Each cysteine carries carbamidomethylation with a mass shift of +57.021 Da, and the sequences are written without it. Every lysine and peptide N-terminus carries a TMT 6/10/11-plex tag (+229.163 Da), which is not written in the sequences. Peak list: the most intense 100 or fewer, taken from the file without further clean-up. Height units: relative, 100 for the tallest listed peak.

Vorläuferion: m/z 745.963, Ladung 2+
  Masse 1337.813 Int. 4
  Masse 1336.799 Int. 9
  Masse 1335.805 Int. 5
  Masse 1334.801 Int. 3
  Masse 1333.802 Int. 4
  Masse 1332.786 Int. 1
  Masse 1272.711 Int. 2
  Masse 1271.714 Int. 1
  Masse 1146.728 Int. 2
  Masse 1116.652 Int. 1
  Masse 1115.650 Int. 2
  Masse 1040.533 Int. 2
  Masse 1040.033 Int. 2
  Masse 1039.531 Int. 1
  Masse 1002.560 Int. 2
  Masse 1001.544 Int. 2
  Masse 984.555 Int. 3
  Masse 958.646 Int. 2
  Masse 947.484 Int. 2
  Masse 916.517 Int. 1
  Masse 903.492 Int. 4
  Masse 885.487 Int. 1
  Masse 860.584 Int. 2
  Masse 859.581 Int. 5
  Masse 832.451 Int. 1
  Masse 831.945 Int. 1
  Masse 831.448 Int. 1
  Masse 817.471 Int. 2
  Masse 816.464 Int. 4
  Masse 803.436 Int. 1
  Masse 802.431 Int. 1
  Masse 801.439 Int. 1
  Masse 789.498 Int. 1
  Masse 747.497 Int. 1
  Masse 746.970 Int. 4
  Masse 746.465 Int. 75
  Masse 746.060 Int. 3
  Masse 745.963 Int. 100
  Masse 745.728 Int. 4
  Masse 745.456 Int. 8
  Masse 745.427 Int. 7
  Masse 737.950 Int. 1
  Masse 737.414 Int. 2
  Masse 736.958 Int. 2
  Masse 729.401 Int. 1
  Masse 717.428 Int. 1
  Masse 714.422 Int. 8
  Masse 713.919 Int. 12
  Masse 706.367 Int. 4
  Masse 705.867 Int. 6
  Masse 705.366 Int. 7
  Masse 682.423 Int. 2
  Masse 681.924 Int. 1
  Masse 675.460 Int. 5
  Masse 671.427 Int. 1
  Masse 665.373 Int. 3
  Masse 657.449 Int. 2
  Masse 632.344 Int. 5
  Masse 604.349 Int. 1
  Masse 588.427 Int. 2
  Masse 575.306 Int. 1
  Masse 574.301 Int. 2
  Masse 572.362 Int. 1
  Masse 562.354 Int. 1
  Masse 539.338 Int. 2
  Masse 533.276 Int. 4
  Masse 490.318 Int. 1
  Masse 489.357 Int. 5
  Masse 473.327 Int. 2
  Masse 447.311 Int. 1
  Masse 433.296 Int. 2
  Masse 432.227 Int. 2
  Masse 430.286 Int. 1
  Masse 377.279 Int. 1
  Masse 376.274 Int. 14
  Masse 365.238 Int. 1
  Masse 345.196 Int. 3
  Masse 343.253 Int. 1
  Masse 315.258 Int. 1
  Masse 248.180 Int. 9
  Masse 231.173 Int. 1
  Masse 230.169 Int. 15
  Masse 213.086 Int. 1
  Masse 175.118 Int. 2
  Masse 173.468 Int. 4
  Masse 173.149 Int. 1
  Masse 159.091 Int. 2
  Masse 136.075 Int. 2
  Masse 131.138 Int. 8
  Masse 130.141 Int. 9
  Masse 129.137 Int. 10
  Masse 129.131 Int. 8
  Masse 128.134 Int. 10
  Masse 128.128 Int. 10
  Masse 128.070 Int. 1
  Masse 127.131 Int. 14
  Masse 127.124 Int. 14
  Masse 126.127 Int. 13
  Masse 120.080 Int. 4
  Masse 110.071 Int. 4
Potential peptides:
* DSTVLASVLK	firm, 99%
Molecular formula: C61[13C]8H121N13[15N]2O20
Cleavages seen: 8 of 9
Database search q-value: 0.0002
From protein: Cytoplasmic tRNA 2-thiolation protein 1 (NCS6, G0SAK0)
Species: Chaetomium thermophilum
Neutral mass: 1489.911 Da
Stretches of unproven order: L5-A6
Marked peaks: 126.127 = tag reporter | 127.124 = tag reporter | 127.131 = tag reporter | 128.128 = tag reporter | 128.134 = tag reporter | 129.131 = tag reporter | 129.137 = tag reporter | 130.141 = tag reporter | 131.138 = tag reporter | 230.169 = cleaved tag | 231.173 = cleaved tag+i | 345.196 = b1 | 365.238 = y5-NH3^2 | 376.274 = y1 | 377.279 = y1+i | 432.227 = b2 | 489.357 = y2 | 533.276 = b3 | 588.427 = y3 | 604.349 = a4 | 632.344 = b4 | 657.449 = y4-H2O | 675.460 = y4 | 736.958 = precursor-H2O^2 | 745.963 = precursor^2 | 746.465 = precursor^2+i | 746.970 = precursor^2+2i | 816.464 = b6 | 817.471 = b6+i | 859.581 = y6 | 860.584 = y6+i | 885.487 = b7-H2O | 903.492 = b7 | 958.646 = y7 | 984.555 = b8-H2O | 1002.560 = b8 | 1115.650 = b9 | 1116.652 = b9+i | 1146.728 = y9

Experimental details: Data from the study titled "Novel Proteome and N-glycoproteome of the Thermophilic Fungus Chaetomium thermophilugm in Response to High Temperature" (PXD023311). The sample analysed here came from Thermochaetoides thermophila. Conditions of this sample: strain: CGMCC 3.17990; material: mycelium; medium: CCM medium; time: 3 days growth; temperature: 30, 50 and 55 °C mixed in one TMT set; fraction: 14. Proteins were digested with trypsin. Which instrument and fragmentation? Q Exactive Plus and HCD.